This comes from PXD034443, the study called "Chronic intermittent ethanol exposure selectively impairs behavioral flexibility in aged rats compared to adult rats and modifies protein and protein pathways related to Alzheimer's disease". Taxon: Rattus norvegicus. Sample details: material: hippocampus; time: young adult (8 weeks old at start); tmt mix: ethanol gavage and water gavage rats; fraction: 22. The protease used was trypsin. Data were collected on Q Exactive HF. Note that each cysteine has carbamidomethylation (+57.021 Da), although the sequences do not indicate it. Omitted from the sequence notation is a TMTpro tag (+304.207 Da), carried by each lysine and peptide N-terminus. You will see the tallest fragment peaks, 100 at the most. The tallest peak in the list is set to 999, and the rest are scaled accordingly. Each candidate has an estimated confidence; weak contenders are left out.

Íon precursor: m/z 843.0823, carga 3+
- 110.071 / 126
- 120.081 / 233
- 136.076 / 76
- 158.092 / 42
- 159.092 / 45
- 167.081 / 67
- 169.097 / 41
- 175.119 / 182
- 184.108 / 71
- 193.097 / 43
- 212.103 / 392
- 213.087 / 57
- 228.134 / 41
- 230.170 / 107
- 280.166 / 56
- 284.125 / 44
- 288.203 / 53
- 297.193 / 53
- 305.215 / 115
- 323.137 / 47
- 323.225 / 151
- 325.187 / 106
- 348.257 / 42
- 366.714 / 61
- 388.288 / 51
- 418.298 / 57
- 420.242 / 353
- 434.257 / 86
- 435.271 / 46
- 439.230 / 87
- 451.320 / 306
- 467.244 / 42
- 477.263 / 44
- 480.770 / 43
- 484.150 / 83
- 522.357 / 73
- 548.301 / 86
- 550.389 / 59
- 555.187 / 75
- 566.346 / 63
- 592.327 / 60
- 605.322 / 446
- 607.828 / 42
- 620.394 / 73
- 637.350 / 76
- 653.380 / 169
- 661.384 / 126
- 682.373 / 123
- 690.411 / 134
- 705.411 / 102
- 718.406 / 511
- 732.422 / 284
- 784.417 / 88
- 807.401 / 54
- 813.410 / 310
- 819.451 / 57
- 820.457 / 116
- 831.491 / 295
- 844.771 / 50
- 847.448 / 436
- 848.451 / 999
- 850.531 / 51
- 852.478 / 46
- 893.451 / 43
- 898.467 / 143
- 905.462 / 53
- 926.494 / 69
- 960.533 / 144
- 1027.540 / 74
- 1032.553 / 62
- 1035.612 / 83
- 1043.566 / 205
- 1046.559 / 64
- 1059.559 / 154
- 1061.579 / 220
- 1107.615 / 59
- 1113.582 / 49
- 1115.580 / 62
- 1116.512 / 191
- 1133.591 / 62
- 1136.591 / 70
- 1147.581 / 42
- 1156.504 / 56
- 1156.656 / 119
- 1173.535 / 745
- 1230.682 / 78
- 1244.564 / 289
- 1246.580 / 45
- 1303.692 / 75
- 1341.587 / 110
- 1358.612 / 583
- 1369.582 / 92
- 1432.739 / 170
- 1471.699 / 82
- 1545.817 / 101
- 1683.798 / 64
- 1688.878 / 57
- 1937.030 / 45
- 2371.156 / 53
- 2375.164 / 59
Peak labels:
175.119	y1+
288.203	y2+
435.271	y3+
420.242	b1+
477.263	b2+
548.301	b3+
605.322	b4+
718.406	b5+
847.448	b6+
158.092	y1-NH3+
926.494	b7-H2O+
690.411	a5+
819.451	a6+
120.081	Imm-F
305.215	tag ion
Top hit: N[Deamidated]GAGLEPNINAGGCNFNSFLR (probable)
PTMs: deamidation on N1
Elemental formula: C102[13C]7H168N30[15N]2O35S
Calculated mass: 2526.2246 Da
Intensity explained: 21%
Residues whose order the peaks leave open: P7-S18